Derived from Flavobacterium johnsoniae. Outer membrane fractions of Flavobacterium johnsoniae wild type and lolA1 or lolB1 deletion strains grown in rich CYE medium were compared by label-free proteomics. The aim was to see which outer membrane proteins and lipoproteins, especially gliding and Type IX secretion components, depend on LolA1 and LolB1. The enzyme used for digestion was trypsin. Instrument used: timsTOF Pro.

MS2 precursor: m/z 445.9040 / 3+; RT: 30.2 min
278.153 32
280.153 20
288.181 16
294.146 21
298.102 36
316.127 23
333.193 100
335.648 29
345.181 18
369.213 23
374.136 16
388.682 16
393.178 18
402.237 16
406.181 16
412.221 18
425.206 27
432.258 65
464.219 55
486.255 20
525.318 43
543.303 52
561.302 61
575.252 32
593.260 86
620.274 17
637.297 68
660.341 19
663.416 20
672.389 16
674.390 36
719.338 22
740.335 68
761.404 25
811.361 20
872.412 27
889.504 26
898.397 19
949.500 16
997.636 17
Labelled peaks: 593.260: y5, 740.335: y6, 464.219: y4, 575.252: y5-H2O, 278.153: y2, 369.213: internal PISA, 811.361: y7, 898.397: y8, 393.178: y3, 406.181: y7++
Possible sequences:
1. VKPISAFEADMK (0.99)
Mods: none | Molecular formula: C60H98N14O18S | Calculated monoisotopic mass: 1334.6904 Da | Precursor mass error: -0.2 ppm | Matched intensity: 29% | Cleavages seen: 7 of 11 | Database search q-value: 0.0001 | Taxon: Flavobacterium johnsoniae | Observed mass: 1334.690 Da